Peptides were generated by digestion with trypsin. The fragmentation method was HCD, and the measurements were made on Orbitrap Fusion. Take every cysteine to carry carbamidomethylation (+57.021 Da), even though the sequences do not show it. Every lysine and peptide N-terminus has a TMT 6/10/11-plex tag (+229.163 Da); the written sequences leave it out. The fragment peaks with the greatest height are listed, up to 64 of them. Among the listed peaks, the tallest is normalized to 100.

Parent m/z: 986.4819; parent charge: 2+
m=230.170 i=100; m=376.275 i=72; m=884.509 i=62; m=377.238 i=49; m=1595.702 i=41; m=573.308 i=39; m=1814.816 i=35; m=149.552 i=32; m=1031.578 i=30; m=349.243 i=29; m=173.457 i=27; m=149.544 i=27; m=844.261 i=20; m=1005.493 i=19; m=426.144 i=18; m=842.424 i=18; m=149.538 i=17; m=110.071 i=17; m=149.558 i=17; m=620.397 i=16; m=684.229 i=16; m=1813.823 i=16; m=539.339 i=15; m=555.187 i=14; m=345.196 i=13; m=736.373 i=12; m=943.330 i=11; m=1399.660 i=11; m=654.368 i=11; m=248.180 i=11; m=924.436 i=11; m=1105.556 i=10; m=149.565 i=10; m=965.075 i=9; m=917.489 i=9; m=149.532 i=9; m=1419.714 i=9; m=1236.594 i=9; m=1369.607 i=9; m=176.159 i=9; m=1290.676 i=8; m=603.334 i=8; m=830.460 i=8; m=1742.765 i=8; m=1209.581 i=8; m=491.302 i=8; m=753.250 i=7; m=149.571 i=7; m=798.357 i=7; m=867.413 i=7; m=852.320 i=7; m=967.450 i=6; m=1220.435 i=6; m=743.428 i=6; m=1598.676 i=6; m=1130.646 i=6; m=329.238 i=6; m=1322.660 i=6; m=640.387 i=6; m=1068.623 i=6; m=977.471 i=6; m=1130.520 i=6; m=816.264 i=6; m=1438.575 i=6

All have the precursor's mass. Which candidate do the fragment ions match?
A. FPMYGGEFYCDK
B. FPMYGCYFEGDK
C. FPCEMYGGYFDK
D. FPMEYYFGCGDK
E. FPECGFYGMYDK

Selected: E, FPECGFYGMYDK. The counts of b and y ions that match are 5 for A, 5 for B, 6 for C, 5 for D and 13 for E.

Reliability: 0.90
Annotated peaks: intact tag (230.170) | a_1 (349.243) | y_1 (376.275) | b_1 (377.238) | y_2 (491.302) | b_3 (603.334) | y_3 (654.368) | y_11^2+ (798.357) | y_5 (842.424) | b_6 (967.450) | p-H2O^2+ (977.471) | y_6 (1005.493) | b_7 (1130.520) | y_8 (1209.581) | y_9 (1369.607) | y_11 (1595.702)